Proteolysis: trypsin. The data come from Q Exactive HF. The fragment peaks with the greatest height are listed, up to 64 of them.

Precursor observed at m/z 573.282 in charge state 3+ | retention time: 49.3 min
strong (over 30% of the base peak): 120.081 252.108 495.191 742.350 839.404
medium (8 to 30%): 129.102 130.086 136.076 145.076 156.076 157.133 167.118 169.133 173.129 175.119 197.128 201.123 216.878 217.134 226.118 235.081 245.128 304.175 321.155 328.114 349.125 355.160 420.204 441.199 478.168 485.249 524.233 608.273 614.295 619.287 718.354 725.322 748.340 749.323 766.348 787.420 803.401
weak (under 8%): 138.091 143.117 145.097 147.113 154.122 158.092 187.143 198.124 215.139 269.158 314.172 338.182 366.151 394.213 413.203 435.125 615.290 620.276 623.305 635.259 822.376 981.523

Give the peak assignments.
175.119,y1
338.182,y2
485.249,y3
614.295,y4
742.350,y5
839.404,y6
420.204,y6^2
252.108,b2
366.151,b3
495.191,b4
608.273,b5
355.160,b6^2
766.348,b7
158.092,y1-NH3
321.155,y2-NH3
725.322,y5-NH3
822.376,y6-NH3
235.081,b2-NH3
349.125,b3-NH3
478.168,b4-NH3
748.340,b7-H2O
749.323,b7-NH3
187.143,int. IT-CO
197.128,int. IT-H2O
198.124,int. PQ-CO
215.139,int. IT
226.118,int. PQ
120.081,imm F
136.076,imm Y

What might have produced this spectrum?
NHNEITGIPQEFYR
Estimated confidence: 99%

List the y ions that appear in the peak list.
y1, y2, y3, y4, y5 and y6.

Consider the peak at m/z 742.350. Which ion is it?
The signal at m/z 742.350 is annotated y5: the last 5 residues (QEFYR), charge 1+.

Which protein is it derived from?
Probable alpha/beta-glucosidase agdC (agdC, Q4WRH9, Aspergillus fumigatus), residues 629 to 642; number of other genes with the same peptide: 3.